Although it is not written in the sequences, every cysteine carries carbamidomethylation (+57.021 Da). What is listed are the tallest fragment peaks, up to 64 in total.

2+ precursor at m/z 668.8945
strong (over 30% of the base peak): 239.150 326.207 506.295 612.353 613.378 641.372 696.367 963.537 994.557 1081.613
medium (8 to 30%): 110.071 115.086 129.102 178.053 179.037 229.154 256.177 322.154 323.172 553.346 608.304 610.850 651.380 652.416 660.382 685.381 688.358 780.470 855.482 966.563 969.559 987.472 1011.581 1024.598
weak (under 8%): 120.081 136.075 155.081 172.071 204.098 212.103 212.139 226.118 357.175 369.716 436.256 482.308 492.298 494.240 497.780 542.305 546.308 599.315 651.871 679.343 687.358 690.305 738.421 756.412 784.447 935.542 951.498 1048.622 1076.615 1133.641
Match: VRGPFQVARPPL
Assignment confidence: tentative, 50%
Alternative assignments: VRGPFQVARPPI - tentative, 50%
Leucine and isoleucine cannot be told apart here.
Peak labels for the first candidate: immonium F = 120.08, int. GP = 155.08, y2 = 229.15, b2-NH3 = 239.15, b2 = 256.18, y3 = 326.21, y4 = 482.31, b9-NH3(2+) = 497.78, b9(2+) = 506.30, b10-NH3(2+) = 546.31, y5 = 553.35, y11-NH3(2+) = 610.85, y6 = 652.42, parent-NH3(2+) = 660.38, b6 = 685.38, y7 = 780.47, b7 = 784.45, b8 = 855.48, b9-NH3 = 994.56, b9 = 1011.58, y9 = 1024.60, y10 = 1081.61

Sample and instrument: The sample: organism: Brassica napus; material: rapeseed protein isolate; extract: alkaline extraction, acid precipitation, soluble at pH 7.2, ultrafiltration 3 kDa. Enzyme: trypsin. Mass spectrometer: Orbitrap Exploris 480. Fragmentation method: HCD.